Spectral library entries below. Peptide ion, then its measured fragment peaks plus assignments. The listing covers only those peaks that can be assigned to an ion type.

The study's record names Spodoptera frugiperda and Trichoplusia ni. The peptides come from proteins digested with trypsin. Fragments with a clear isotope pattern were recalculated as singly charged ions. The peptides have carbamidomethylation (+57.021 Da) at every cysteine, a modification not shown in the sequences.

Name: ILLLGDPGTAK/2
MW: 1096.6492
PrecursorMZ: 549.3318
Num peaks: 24
129.1022 20 y1-H2O
130.0862 7 y1-NH3
147.1125 13 y1
155.0811 3 int PG
199.1802 76 a2
200.1393 2 y2-H2O
201.1232 3 y2-NH3
218.1498 6 y2
227.1750 61 b2
228.1340 2 y5-H2O++
238.1177 3 int PGT-H2O
256.1288 6 int PGT
286.1384 2 y6-NH3++
319.1960 4 y3
327.1656 10 int PGTA
340.2589 9 b3
376.2177 3 y4
455.2607 14 y5-H2O
473.2714 100 y5
588.3028 3 y6
645.3185 16 y7
758.4034 17 y8
871.4879 16 y9
984.5723 2 y10
ID confidence: 99%

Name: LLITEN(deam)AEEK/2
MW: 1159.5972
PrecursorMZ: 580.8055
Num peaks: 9
129.1018 7 y1-H2O
147.1119 7 y1
199.1805 84 a2
227.1758 53 b2
476.2359 21 y4
591.2619 13 y5
720.3052 25 y6
821.3532 71 y7
934.4357 100 y8
ID confidence: 99%